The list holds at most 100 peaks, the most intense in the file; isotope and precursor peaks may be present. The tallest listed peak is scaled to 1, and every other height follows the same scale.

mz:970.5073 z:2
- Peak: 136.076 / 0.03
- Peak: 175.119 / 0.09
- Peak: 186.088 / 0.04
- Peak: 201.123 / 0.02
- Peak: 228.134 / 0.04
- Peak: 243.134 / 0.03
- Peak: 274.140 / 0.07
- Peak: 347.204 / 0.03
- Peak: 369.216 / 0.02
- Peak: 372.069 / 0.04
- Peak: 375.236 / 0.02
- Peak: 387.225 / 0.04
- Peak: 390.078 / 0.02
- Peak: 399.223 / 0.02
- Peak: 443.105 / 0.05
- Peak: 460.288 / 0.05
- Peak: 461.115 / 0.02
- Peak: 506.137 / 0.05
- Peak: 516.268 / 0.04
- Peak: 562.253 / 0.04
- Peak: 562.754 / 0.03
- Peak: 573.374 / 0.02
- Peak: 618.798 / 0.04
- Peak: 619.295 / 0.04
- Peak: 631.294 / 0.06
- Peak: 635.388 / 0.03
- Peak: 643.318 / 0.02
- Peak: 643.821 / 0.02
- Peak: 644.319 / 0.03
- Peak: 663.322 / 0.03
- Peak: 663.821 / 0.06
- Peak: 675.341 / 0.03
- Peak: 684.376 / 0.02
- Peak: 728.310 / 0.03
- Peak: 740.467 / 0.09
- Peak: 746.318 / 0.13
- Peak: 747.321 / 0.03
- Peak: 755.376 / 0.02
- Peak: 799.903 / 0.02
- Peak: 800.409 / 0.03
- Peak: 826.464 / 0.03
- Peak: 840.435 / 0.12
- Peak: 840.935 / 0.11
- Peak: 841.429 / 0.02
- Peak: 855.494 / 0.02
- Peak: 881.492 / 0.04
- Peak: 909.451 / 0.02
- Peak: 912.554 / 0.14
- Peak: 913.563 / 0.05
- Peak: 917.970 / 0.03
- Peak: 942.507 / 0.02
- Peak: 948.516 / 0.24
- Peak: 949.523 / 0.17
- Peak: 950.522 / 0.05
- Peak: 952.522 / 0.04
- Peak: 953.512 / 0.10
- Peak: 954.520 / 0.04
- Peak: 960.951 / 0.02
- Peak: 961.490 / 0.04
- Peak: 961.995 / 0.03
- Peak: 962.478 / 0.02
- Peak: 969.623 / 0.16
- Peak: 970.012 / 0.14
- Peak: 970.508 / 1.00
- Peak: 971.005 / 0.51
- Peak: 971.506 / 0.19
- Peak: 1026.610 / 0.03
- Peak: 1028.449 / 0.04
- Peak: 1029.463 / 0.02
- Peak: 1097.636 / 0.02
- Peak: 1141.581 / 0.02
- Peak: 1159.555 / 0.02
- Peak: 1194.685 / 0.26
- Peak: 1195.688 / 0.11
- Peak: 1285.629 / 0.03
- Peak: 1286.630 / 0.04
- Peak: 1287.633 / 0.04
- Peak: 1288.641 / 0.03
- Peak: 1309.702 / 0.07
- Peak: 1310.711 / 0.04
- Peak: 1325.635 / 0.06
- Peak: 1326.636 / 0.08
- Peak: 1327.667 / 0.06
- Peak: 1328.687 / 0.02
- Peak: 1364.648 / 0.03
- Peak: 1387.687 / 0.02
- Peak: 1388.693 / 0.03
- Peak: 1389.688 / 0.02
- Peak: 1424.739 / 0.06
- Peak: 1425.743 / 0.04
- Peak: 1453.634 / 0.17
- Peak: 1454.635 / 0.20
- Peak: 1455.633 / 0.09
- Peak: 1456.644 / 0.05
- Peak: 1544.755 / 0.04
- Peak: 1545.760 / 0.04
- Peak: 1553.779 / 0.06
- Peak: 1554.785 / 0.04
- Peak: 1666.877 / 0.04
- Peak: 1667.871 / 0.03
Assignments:
* 175.119 = y(1)
* 274.140 = b(2)
* 347.204 = y(3)
* 369.216 = b(3)-H2O
* 387.225 = b(3)
* 460.288 = y(4)
* 516.268 = b(4)
* 573.374 = y(5)
* 631.294 = b(5)
* 728.310 = b(6)-H2O
* 746.318 = b(6)
* 747.321 = b(6) isotope
* 912.554 = y(8)
* 913.563 = y(8) isotope
* 917.970 = y(16)-H2O^2
* 961.490 = precursor-H2O^2
* 961.995 = precursor-H2O^2 isotope
* 970.508 = precursor^2
* 971.005 = precursor^2 isotope
* 971.506 = precursor^2 2nd isotope
* 1026.610 = y(9)
* 1028.449 = b(9)
* 1097.636 = y(10)
* 1194.685 = y(11)
* 1195.688 = y(11) isotope
* 1309.702 = y(12)
* 1310.711 = y(12) isotope
* 1424.739 = y(13)
* 1425.743 = y(13) isotope
* 1553.779 = y(14)
* 1554.785 = y(14) isotope
* 1666.877 = y(15)
* 1667.871 = y(15) isotope
ID: SK(cm)LEDDPANPELILTAR, moderate

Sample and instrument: The sample: organism: Synechococcus; treatment: cyanophage infection. Digestion protease: trypsin. These are HCD spectra acquired on Q Exactive.